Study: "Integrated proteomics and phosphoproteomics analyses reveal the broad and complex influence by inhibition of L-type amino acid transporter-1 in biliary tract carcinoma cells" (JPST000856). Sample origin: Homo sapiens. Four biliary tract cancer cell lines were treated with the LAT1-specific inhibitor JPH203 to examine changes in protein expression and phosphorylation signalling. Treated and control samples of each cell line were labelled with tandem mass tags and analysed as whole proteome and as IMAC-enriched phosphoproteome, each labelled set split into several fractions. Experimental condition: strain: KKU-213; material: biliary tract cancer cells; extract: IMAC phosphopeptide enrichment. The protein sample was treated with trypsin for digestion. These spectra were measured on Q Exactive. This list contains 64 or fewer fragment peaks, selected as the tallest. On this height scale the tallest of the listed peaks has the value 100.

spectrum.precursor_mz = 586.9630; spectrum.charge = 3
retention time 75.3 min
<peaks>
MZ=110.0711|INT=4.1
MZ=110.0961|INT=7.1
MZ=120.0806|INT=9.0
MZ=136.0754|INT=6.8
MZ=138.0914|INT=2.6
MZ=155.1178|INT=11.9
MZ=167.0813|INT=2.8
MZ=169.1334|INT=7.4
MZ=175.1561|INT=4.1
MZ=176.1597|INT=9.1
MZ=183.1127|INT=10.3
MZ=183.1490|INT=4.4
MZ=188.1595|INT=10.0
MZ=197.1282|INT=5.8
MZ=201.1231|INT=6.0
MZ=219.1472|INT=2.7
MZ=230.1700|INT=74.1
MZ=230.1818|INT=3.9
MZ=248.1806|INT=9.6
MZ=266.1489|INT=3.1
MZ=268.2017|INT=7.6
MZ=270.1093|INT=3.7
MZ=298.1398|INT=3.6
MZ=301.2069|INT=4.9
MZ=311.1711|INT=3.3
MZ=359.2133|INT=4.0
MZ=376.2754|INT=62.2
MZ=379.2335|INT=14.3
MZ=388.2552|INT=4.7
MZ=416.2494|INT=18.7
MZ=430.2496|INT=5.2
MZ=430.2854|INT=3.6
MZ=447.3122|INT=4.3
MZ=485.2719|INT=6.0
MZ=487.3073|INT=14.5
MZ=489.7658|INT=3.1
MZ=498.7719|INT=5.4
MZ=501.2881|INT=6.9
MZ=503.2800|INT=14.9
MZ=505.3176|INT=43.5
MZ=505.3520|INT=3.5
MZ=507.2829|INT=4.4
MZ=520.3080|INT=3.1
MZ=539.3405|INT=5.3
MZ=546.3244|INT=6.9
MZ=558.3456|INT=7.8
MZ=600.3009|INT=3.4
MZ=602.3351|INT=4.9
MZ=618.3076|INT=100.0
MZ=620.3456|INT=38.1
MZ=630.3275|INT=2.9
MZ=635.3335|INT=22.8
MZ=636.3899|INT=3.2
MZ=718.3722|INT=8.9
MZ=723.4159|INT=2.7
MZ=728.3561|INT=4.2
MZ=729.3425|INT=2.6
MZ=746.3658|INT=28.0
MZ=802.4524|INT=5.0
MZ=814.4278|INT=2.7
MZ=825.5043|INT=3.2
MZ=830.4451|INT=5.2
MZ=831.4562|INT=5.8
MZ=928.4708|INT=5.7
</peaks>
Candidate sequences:
1. [TMT6plex]-WSDQLS[Phospho]LDEK[TMT6plex] (99%)
Modifications: a TMT 6/10/11-plex tag on the N-terminus, phosphorylation on S6 and a TMT 6/10/11-plex tag on K10
Chemical formula: C69[13C]8H122N15[15N]2O27P
Share of listed intensity explained: 62%
Cleavages seen: 7 of 9
From protein: WD repeat and FYVE domain-containing protein 3 (WDFY3, Q8IZQ1)
Annotated peaks: 230.1700 = cleaved tag | 376.2754 = y1 | 388.2552 = a1 | 416.2494 = b1 | 485.2719 = b2-H2O | 487.3073 = y2-H2O | 503.2800 = b2 | 505.3176 = y2 | 600.3009 = b3-H2O | 602.3351 = y3-H2O | 618.3076 = b3 | 620.3456 = y3 | 718.3722 = a4 | 728.3561 = b4-H2O | 729.3425 = b4-NH3 | 746.3658 = b4 | 802.4524 = y5-H3PO4 | 928.4708 = b6-H3PO4